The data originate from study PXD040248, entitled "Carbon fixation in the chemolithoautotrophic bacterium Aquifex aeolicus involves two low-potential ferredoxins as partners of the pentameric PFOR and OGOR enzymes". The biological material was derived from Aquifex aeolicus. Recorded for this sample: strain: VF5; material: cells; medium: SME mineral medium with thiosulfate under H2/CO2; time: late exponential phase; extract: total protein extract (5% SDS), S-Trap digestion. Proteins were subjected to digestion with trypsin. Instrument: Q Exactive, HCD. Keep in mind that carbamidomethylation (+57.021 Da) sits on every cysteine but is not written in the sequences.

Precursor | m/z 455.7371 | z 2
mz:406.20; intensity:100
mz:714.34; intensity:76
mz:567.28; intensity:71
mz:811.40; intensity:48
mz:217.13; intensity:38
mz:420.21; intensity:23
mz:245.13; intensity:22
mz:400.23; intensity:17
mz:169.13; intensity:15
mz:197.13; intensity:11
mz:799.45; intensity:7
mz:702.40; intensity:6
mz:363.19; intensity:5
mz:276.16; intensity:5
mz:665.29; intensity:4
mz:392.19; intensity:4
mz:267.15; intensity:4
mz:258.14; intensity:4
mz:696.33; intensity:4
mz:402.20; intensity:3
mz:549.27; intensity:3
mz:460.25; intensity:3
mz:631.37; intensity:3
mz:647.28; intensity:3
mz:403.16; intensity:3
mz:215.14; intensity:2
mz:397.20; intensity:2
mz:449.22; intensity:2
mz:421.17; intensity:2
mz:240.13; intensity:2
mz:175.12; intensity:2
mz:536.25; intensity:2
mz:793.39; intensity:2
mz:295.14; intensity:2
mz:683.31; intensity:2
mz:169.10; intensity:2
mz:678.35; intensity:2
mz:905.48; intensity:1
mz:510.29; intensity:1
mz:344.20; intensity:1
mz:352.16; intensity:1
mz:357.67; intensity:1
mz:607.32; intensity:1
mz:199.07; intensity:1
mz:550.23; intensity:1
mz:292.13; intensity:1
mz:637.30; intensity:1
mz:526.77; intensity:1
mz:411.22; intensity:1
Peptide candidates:
  VPFFGSEK - near certain, 99%
Mods: none
Share of listed intensity explained: 88%
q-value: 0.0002
Protein match: Ferredoxin oxidoreductase gamma subunit (forG2, O67231)
Residues: 37-44
Species: Aquifex aeolicus
Termini: one end was not made by the enzyme
Residues the ladder does not order: E7-K8
Peaks accounted for: 276.16 y2, 363.19 y3, 420.21 y4, 567.28 y5, 714.34 y6, 357.67 y6++, 811.40 y7, 406.20 y7++, 197.13 b2, 344.20 b3, 258.14 y2-H2O, 402.20 y4-H2O, 549.27 y5-H2O, 696.33 y6-H2O, 793.39 y7-H2O, 397.20 y7-H2O++, 169.13 a2, 217.13 internal PF-CO, 245.13 internal PF, 267.15 internal FF-CO, 292.13 internal FGS, 295.14 internal FF, 352.16 internal FFG, 392.19 internal PFF, 421.17 internal FGSE, 449.22 internal PFFG, 536.25 internal PFFGS, 665.29 internal PFFGSE